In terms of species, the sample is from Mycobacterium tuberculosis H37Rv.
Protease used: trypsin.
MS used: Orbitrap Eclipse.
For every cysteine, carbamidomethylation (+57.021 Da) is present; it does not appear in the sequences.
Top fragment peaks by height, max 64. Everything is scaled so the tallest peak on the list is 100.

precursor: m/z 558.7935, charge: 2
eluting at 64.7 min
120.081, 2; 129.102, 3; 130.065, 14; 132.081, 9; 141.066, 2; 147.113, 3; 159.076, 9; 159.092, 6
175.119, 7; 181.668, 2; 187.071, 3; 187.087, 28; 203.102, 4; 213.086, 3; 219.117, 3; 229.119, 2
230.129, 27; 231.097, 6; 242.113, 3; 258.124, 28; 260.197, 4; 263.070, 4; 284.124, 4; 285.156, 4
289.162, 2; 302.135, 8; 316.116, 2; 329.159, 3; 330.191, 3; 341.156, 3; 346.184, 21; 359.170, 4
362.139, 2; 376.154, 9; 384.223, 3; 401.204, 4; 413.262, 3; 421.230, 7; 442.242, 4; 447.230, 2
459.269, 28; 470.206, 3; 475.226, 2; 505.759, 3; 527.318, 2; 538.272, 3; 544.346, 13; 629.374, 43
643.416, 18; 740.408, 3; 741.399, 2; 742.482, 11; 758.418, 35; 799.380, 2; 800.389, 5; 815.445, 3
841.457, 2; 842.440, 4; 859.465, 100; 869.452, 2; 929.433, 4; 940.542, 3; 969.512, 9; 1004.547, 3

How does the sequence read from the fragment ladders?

Precursor (2+) at m/z 558.7935: neutral mass 1115.572 Da.

y series, read from the C-terminus, beginning at water plus a proton (19.018):
y1 175.119: +156.101 = R
y2 289.162: +114.043 = N
y3 346.184: +57.022 = G
y4 459.269: +113.085 = L/I
y6 629.374: +170.105 = possibly A + V, or G + L/I
y7 758.418: +129.044 = E
y8 859.465: +101.047 = T
From the end of the y ladder to the whole peptide (MH+): 257.11 = possibly A + W, or E + Q

b fragments, read from the N-terminus, starting with one proton (1.007):
b2 258.124: +257.117 = possibly A + W, or E + Q
b3 359.170: +101.046 = T

Result: [257.117 Da]TE[170.105 Da]LGNR, incomplete where a mass is shown. L = Leu or Ile.

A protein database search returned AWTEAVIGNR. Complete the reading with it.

257.117 = AW (calculated 257.116)
170.105 = AV (calculated 170.106)
Whole peptide: calculated 1115.572 Da, measured 1115.572.

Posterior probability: 99%
Labelled peaks:
mz,ion
159.092,imm W
175.119,y1
203.102,internal-TE-CO
213.086,internal-TE-H2O
230.129,a2
231.097,internal-TE
258.124,b2
284.124,internal-TEA-H2O
285.156,internal-IGN
289.162,y2
302.135,internal-TEA
329.159,y3-NH3
346.184,y3
359.170,b3
384.223,internal-VIGN
401.204,internal-TEAV
421.230,y8-H2O²⁺
442.242,y4-NH3
459.269,y4
470.206,b4-H2O
629.374,y6
740.408,y7-H2O
758.418,y7
841.457,y8-H2O
842.440,y8-NH3
859.465,y8
Probable second peptide in the scan: LDM(+15.99)VVGGAVLK, 2+, precursor 559.32. Ions: y1 147.113, b2 229.119, y2 260.197, b3 376.154, b4 475.226, y6 544.346, y7 643.416, y8 742.482, y10 1004.547